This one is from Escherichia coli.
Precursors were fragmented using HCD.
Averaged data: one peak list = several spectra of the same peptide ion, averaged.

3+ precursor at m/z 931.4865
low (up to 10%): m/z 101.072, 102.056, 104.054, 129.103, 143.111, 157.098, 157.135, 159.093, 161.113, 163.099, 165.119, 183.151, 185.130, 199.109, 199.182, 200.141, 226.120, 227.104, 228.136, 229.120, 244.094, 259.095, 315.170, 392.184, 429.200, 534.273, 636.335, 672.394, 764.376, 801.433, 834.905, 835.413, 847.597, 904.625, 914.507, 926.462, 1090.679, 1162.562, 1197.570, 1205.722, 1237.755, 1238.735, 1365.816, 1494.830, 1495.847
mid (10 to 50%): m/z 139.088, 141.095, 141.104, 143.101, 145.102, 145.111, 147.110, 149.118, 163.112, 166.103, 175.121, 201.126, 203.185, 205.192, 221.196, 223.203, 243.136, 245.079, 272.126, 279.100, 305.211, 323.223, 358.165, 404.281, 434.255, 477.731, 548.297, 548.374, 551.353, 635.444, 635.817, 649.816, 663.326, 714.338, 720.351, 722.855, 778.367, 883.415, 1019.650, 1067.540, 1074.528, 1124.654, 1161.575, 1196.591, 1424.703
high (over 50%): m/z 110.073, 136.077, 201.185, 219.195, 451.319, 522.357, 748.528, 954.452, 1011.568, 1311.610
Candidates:
  (itraq8)-ENN(deam)GYALEDLYDAN(deam)GVLIAK(itraq8) (98%)
Mods: an iTRAQ 8-plex tag on the N-terminus, deamidation on N3, deamidation on N14 and an iTRAQ 8-plex tag on K20; Cleavages seen: 19 of 19
Peaks accounted for:
  102.056 imm(E)
  136.077 imm(Y)
  244.094 AN(deam)G internal
  272.126 N(deam)GV internal
  305.211 whole tag
  358.165 LED internal
  392.184 DLY internal
  429.200 ALED internal
  434.255 b1+
  451.319 y1+
  522.357 y2+
  548.297 b2+
  635.444 y3+
  663.326 b3+
  720.351 b4+
  748.528 y4+
  847.597 y5+
  883.415 b5+
  904.625 y6+
  926.462 a6+
  954.452 b6+
  1019.650 y7+
  1067.540 b7+
  1090.679 y8+
  1196.591 b8+
  1205.722 y9+
  1311.610 b9+
  1424.703 b10+